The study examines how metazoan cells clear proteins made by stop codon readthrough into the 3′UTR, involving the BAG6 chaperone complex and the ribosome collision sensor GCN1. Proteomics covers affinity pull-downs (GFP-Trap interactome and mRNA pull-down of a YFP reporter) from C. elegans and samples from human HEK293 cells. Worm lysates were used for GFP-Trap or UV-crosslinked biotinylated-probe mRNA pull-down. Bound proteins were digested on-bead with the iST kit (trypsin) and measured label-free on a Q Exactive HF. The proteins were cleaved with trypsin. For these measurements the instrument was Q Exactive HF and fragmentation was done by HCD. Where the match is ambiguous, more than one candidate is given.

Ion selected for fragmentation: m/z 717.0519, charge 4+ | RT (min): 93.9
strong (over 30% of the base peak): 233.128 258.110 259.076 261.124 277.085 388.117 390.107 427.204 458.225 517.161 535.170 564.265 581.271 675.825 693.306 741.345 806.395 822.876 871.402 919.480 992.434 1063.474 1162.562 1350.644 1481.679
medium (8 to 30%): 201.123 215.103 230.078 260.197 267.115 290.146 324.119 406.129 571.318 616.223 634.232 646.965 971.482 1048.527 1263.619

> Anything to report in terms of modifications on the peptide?
Yes, it bears oxidation on M2 and carbamidomethylation on C6.

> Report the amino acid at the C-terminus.
The residue is arginine (R).

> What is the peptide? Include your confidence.
  EM(+15.99)EEVC(+57.02)GGDTPYMSTNELLEHHDR, secure, 99%

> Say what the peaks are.
230.078 → internal GGD
233.128 → internal PY-CO
259.076 → b2-H2O
261.124 → internal PY
277.085 → b2
290.146 → y2
388.117 → b3-H2O
390.107 → internal C(+57.02)GGD
406.129 → b3
427.204 → y3
458.225 → internal TNEL
517.161 → b4-H2O
535.170 → b4
564.265 → y4
581.271 → y14+++
616.223 → b5-H2O
675.825 → y11++
693.306 → y5
741.345 → y12++
806.395 → y6
822.876 → y13++
871.402 → y14++
919.480 → y7
1048.527 → y8
1162.562 → y9
1263.619 → y10
1350.644 → y11
1481.679 → y12